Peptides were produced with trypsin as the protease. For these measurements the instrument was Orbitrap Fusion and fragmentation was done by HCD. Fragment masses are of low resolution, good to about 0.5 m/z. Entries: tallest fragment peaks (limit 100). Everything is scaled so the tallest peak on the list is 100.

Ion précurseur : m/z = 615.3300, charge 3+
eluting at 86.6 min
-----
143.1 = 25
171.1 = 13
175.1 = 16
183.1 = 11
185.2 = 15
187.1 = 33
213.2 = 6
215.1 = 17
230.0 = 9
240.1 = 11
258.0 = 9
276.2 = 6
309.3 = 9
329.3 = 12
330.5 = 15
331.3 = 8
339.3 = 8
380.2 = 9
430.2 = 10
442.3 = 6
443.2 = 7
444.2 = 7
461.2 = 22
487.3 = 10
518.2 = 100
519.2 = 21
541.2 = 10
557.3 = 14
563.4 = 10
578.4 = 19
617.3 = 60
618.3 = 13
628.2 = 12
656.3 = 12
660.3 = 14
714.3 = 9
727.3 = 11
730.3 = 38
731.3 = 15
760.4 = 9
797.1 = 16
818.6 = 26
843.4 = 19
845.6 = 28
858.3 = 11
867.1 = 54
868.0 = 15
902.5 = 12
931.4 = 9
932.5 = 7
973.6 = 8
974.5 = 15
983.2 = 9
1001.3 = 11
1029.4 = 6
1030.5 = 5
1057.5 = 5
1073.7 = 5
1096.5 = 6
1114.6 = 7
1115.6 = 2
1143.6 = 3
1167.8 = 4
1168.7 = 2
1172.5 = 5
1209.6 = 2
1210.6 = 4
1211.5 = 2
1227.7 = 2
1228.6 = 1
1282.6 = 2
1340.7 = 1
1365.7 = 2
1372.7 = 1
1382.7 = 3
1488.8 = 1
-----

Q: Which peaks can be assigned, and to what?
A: 175.1 is y1, 276.2 is y2, 461.2 is y4, 518.2 is y5, 617.3 is y6, 309.3 is y6++, 730.3 is y7, 843.4 is y8, 1057.5 is y10, 1172.5 is y11, 171.1 is b2, 902.5 is b9, 1114.6 is b11, 1227.7 is b12, 1382.7 is y13-H2O, 240.1 is b3-H2O, 541.2 is b6-H2O, 1096.5 is b11-H2O, 1209.6 is b12-H2O, 1365.7 is b14-H2O, 143.1 is a2, 230.0 is a3, 519.2 is y5 M+1, 618.3 is y6 M+1, 731.3 is y7 M+1, 1115.6 is b11 M+1, 1228.6 is b12 M+1

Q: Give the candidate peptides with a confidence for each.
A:
- GLSVSDIDDVILVGGQTR [99%]

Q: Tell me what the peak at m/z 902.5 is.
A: The peak at m/z 902.5 comes from b9, that is, the first 9 residues (GLSVSDIDD), charge 1+.

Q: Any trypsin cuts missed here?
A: No site was missed.